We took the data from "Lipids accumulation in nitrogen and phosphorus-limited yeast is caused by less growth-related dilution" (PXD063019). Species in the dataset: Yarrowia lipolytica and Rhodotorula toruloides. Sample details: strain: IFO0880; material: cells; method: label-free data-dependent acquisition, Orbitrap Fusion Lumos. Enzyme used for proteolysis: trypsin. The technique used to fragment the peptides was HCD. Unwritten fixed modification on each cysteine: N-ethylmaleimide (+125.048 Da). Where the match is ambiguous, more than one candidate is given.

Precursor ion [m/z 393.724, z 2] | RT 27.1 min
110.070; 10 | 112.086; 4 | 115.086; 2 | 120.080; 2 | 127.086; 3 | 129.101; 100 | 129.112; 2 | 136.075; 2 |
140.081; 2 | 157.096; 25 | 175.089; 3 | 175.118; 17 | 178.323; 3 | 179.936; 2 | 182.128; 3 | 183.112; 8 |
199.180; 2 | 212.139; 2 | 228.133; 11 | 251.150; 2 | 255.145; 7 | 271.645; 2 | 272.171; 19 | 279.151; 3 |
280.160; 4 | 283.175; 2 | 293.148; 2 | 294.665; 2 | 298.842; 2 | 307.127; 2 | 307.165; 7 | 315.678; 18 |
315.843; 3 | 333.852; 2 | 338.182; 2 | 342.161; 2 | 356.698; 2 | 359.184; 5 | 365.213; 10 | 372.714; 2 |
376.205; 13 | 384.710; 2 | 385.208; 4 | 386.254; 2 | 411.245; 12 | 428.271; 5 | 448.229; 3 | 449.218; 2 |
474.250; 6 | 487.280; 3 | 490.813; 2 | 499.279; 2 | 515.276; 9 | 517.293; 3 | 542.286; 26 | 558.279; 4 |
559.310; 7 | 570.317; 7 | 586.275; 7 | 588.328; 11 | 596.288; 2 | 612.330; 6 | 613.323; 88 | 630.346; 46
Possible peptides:
1) GVAMRPR - 0.99
Modified residues: none
Formula: C32H59N13O8S
Theoretical neutral mass: 785.4330 Da
Matched intensity: 77%
Bond coverage: 6 of 6
From protein: RRM domain-containing protein (FGENESH: predicted gene_6.281, A0A0K3CEX8)
Position in protein: 617-623
Species: Rhodotorula toruloides
Observed mass: 785.433 Da
Termini: one end was not made by the enzyme
Stretches of unproven order: none
Annotated peaks:
a2	129.10
y5-17	613.32
y5	630.35
y4-17	542.29
b2	157.10
y2	272.17
y5(2+)	315.68
y1	175.12
y3-17	411.25
b3	228.13
y6(2+)	365.21
b5	515.28
y5-17(2+)	307.17
y2-17	255.15
y4	559.31
b6	612.33
y3	428.27
AMR internal	359.18
y4(2+)	280.16
imm(R-17)	112.09
parent-17(2+)	385.21
a5	487.28
y4-17(2+)	271.65
imm(R)	129.11
y6-17(2+)	356.70